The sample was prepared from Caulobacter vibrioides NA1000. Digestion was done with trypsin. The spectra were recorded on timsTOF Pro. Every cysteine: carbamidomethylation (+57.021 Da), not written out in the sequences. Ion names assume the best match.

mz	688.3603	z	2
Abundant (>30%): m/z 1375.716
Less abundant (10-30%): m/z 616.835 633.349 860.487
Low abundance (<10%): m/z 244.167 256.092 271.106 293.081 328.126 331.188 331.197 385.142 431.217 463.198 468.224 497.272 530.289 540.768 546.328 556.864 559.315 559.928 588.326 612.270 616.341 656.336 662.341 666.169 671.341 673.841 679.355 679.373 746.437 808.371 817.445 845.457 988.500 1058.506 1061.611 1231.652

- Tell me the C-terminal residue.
  Lysine, K.

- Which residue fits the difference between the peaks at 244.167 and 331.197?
  The difference is 87.030, which corresponds to serine (S), residue mass 87.032.

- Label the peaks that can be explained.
  244.17 -> y2 | 331.20 -> y3 | 385.14 -> b6-H2O | 546.33 -> y5 | 559.32 -> y11^2 | 612.27 -> b8-H2O | 616.34 -> y13^2 | 633.35 -> y6 | 679.36 -> precursor-H2O^2 | 746.44 -> y7 | 860.49 -> y8 | 1231.65 -> y13 | 1375.72 -> precursor

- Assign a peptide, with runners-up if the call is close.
  * GSGGGSINLSSKSPK	99%

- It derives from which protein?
  TonB-dependent receptor (CCNA_00028, A0A0H3C5S7), residues 171 to 185.

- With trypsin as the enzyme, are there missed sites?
  1 skipped, after K12.

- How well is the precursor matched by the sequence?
  The deviation from the calculated m/z of 688.3624 is -3.1 ppm.

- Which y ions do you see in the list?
  y2, y3, y5, y6, y7, y8, y11 and y13.